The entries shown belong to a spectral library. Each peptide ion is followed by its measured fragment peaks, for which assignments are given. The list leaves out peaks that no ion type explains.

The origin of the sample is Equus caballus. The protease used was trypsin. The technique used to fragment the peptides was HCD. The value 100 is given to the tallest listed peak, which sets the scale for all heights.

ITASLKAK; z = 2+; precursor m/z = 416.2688
-----
145.0973, 18 [int(TA-CO)];
147.1129, 18 [y1];
173.0923, 14 [int(TA)];
187.1442, 76 [a2];
197.1287, 32 [b2-H2O];
200.1399, 8 [y2-H2O];
201.1239, 9 [y2-NH3];
215.1393, 29 [b2];
218.1503, 21 [y2];
242.1137, 18 [int(TAS-H2O)];
242.1863, 26 [int(LK)];
260.1241, 19 [int(TAS)];
328.2353, 10 [y3-H2O];
329.2203, 7 [y3-NH3];
346.2451, 36 [y3];
355.1973, 20 [b4-H2O];
373.2094, 7 [b4];
400.2572, 18 [int(ASLK)];
459.3290, 17 [y4];
546.3619, 45 [y5];
617.3987, 100 [y6];
700.4362, 7 [y7-H2O];
718.4466, 93 [y7]
-----
ID confidence: very strong, 99%

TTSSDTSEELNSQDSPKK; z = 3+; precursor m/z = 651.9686
-----
147.1128, 35 [y1];
161.0919, 8 [int(TS-CO)];
171.0765, 20 [int(TS-H2O)];
175.1075, 100 [a2];
185.0925, 43 [b2-H2O];
189.0870, 24 [int(TS)];
199.0717, 11 [int(DT-H2O)];
203.0657, 8 [int(SD)];
203.1024, 43 [b2];
217.0819, 27 [int(DT)];
226.1549, 57 [int(PK)];
275.2074, 11 [y2];
346.1245, 20 [int(SEE)];
372.2598, 42 [y3];
391.1462, 23 [int(TSSD)];
447.1737, 10 [int(TSEE)];
459.2917, 50 [y4];
574.3193, 23 [y5];
681.3350, 8 [y12^2+];
789.4064, 60 [y7];
886.4263, 23 [y8-NH3];
903.4550, 81 [y8];
1016.5442, 47 [y9];
1128.5680, 12 [y10-NH3];
1145.5797, 33 [y10];
1274.6338, 13 [y11];
1361.6593, 22 [y12]
-----
ID confidence: very strong, 99%

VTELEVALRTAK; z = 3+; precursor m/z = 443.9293
-----
147.1127, 14 [y1];
173.1286, 45 [a2];
183.1128, 23 [b2-H2O];
201.1235, 29 [b2];
203.1028, 42 [int(TE-CO)];
213.0867, 10 [int(TE-H2O)];
215.1390, 61 [int(EL-CO)];
225.1233, 16 [int(EL-H2O)];
231.0975, 62 [int(TE)];
243.1339, 42 [int(EL)];
312.1545, 6 [b3-H2O];
326.1708, 7 [int(TEL-H2O)];
344.1817, 11 [int(TEL)];
354.1659, 14 [int(ELE-H2O)];
372.1765, 9 [int(ELE)];
379.7478, 12 [y7^2+];
435.2651, 12 [y8-H2O^2+];
473.2251, 7 [int(TELE)];
475.2983, 15 [y4];
500.8111, 17 [y9^2+];
556.3259, 10 [y10-H2O^2+];
565.3356, 6 [y10^2+];
588.3833, 31 [y5];
615.8539, 7 [y11^2+];
641.4104, 6 [y6-H2O];
642.3946, 10 [y6-NH3];
659.4199, 100 [y6];
758.4883, 86 [y7];
869.5200, 12 [y8-H2O];
887.5311, 74 [y8];
1000.6151, 38 [y9]
-----
ID confidence: very strong, 99%

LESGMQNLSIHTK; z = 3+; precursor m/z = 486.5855
-----
147.1126, 14 [y1];
215.1390, 100 [a2];
239.1139, 35 [int(HT)];
243.1083, 11 [int(QN)];
243.1338, 40 [b2];
248.1604, 33 [y2];
251.1501, 14 [int(IH)];
260.1059, 15 [int(MQ)];
274.1027, 11 [int(ESG)];
276.1010, 13 [int(SGM)];
320.1718, 16 [int(SIH-H2O)];
338.1820, 27 [int(SIH)];
367.2087, 47 [y3-H2O];
385.2193, 68 [y3];
404.1581, 8 [int(SGMQ)];
439.2320, 14 [int(SIHT)];
461.7580, 8 [y8-H2O^2+];
480.2924, 9 [y4-H2O];
498.3033, 16 [y4];
567.3251, 19 [y5-H2O];
585.3356, 78 [y5];
680.4102, 9 [y6-H2O];
698.4198, 24 [y6];
794.4510, 10 [y7-H2O];
795.4367, 15 [y7-NH3];
812.4637, 34 [y7];
923.4976, 23 [y8-NH3];
940.5248, 13 [y8]
-----
ID confidence: very strong, 99%

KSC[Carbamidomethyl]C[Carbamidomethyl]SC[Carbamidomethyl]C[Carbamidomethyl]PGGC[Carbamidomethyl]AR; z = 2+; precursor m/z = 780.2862
-----
175.1191, 20 [y1];
198.1237, 7 [b2-H2O];
246.1560, 5 [y2];
248.0705, 8 [int(SC[Carbamidomethyl])];
321.0678, 8 [int(C[Carbamidomethyl]C[Carbamidomethyl])];
372.1322, 4 [int(C[Carbamidomethyl]PGG)];
408.1016, 7 [int(SC[Carbamidomethyl]C[Carbamidomethyl])];
443.1700, 5 [int(PGGC[Carbamidomethyl]A)];
463.2102, 9 [y4];
520.2307, 9 [y5];
600.2577, 9 [y6-NH3];
617.2833, 100 [y6];
777.3139, 38 [y7];
937.3441, 31 [y8];
943.2874, 6 [b7];
1024.3713, 53 [y9];
1184.4097, 45 [y10];
1344.4393, 35 [y11];
1413.4717, 6 [y12-H2O];
1431.4672, 75 [y12]
-----
ID confidence: very strong, 99%

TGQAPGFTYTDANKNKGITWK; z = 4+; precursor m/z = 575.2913
-----
147.1129, 92 [y1];
155.0816, 100 [int(PG)];
159.0763, 72 [b2];
159.0916, 57 [Imm-W];
186.0874, 50 [int(GQ)];
226.1186, 56 [int(APG)];
237.1231, 86 [int(TY-CO)];
243.1454, 26 [int(NK)];
265.1185, 30 [int(TY)];
287.1356, 84 [b3];
288.1345, 34 [int(TW)];
302.1494, 46 [int(PGF)];
333.1926, 66 [y2];
358.1716, 37 [b4];
403.1982, 25 [int(PGFT)];
434.2405, 61 [y3];
512.2498, 29 [b6];
580.3340, 41 [y10^2+];
604.3455, 47 [y5];
637.8492, 32 [y11^2+];
688.3713, 79 [y12^2+];
761.3865, 25 [y13-NH3^2+];
769.9030, 42 [y13^2+];
770.4019, 46 [y13^2+ 13C];
820.4257, 36 [y14^2+];
846.4838, 44 [y7];
922.4755, 28 [y16^2+];
1375.7260, 25 [y12]
-----
ID confidence: very strong, 99%